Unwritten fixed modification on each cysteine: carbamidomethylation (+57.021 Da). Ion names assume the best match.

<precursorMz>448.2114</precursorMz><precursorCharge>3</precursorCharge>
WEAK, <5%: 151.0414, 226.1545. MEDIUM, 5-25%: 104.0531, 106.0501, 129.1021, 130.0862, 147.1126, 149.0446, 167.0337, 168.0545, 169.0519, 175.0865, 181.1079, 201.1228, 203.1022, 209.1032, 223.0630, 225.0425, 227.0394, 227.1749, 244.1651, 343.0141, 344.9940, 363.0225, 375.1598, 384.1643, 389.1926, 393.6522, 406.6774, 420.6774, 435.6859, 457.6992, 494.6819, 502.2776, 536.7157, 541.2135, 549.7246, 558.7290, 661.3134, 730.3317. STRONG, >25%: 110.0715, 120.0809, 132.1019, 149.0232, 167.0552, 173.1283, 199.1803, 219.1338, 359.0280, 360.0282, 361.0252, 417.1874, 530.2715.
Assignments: y1 147.1126 | y2 244.1651 | y7^2 384.1643 | y8^2 457.6992 | y10^2 558.7290 | b2 227.1749 | y1-H2O 129.1021 | y1-NH3 130.0862 | y2-H2O 226.1545 | y7-H2O^2 375.1598 | y10-H2O^2 549.7246 | a2 199.1803 | imm F 120.0809
Candidate: LISDFPEATSPK + a calcium ion in place of two protons (+37.947 Da) (site open)
ID confidence: tentative
Other candidates: none
Observed mass: 1341.612 Da

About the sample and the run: Species: Mus musculus. Conditions of this sample: strain: CD1; material: plasma; extract: heparin-bound fraction; health: normal pancreas. Protein cleavage by trypsin. MS/MS acquired on Q Exactive.